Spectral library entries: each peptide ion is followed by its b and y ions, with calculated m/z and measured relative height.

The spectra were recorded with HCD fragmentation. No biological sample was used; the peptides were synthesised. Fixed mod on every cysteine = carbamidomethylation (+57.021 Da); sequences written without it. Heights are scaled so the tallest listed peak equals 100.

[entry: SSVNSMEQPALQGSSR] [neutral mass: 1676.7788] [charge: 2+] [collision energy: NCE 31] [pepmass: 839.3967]
"M/Z","Height","assignment"
"175.071","3","b2"
"175.119","2","y1"
"262.151","3","y2"
"274.140","2","b3"
"349.183","2","y3"
"388.183","5","b4"
"406.204","16","y4"
"408.222","1","y8++"
"475.215","5","b5"
"534.263","15","y5"
"606.255","2","b6"
"647.347","8","y6"
"718.384","5","y7"
"735.298","3","b7"
"815.437","100","y8"
"863.356","2","b8"
"943.496","31","y9"
"1072.538","32","y10"
"1203.579","15","y11"
"1272.589","1","b12"
"1290.611","13","y12"
"1404.654","6","y13"

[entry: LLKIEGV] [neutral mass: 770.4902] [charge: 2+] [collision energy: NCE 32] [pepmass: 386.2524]
"M/Z","Height","assignment"
"118.086","45","y1"
"175.108","26","y2"
"227.175","11","b2"
"304.150","12","y3"
"355.270","40","b3"
"417.234","17","y4"
"468.354","9","b4"
"545.329","100","y5"
"597.397","4","b5"
"658.413","56","y6"

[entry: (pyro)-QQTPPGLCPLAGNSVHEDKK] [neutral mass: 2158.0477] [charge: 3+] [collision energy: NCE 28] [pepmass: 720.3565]
"M/Z","Height","assignment"
"147.113","10","y1"
"240.098","39","b2"
"275.208","22","y2"
"328.672","4","y5++"
"341.146","26","b3"
"390.235","4","y3"
"438.198","2","b4"
"507.254","4","y9++"
"519.277","6","y4"
"542.773","8","y10++"
"592.273","4","b6"
"599.315","2","y11++"
"647.841","16","y12++"
"656.336","12","y5"
"705.357","4","b7"
"727.856","20","y13++"
"784.398","6","y14++"
"812.909","10","y15++"
"842.437","2","y7"
"861.436","76","y16++"
"909.962","100","y17++"
"960.486","4","y18++"
"1013.501","8","y9"
"1084.538","8","y10"
"1294.675","8","y12"

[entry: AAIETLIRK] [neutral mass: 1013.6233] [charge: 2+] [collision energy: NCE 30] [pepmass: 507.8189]
"M/Z","Height","assignment"
"143.081","16","b2"
"147.113","5","y1"
"256.166","18","b3"
"303.214","8","y2"
"315.719","3","y5++"
"380.240","9","y6++"
"385.208","6","b4"
"416.298","13","y3"
"436.782","62","y7++"
"472.300","26","y8++"
"486.256","3","b5"
"529.382","20","y4"
"599.340","2","b6"
"630.430","73","y5"
"759.472","100","y6"
"868.525","3","b8"
"872.556","31","y7"
"943.594","3","y8"

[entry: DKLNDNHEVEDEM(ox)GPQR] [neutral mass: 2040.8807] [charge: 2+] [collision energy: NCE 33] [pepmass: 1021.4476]
"M/Z","Height","assignment"
"175.119","25","y1"
"244.129","25","b2"
"357.213","19","b3"
"400.230","19","y3"
"457.252","56","y4"
"471.256","25","b4"
"586.283","81","b5"
"604.287","38","y5"
"700.326","12","b6"
"733.330","94","y6"
"837.385","50","b7"
"843.345","56","y14++"
"848.357","38","y7"
"899.887","62","y15++"
"963.934","100","y16++"
"966.428","69","b8"
"977.399","69","y8"
"1065.496","44","b9"
"1076.468","56","y9"
"1194.539","31","b10"
"1205.510","69","y10"
"1309.566","62","b11"
"1342.569","38","y11"
"1438.608","6","b12"
"1456.612","31","y12"

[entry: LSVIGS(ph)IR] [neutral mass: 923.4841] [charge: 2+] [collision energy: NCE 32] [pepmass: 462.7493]
"M/Z","Height","assignment"
"175.119","50","y1"
"201.123","100","b2"
"288.203","54","y2"
"300.192","18","b3"
"313.157","13","y5++"
"362.691","3","y6++"
"455.201","6","y3"
"512.223","44","y4"
"625.307","81","y5"
"724.375","36","y6"
"811.407","45","y7"

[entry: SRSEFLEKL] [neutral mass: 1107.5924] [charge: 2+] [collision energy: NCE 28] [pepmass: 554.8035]
"M/Z","Height","assignment"
"132.102","3","y1"
"244.140","1","b2"
"260.197","23","y2"
"389.239","4","y3"
"425.209","1","b7++"
"460.215","4","b4"
"489.256","3","b8++"
"502.324","1","y4"
"607.283","11","b5"
"649.392","1","y5"
"720.367","38","b6"
"849.410","100","b7"
"977.505","7","b8"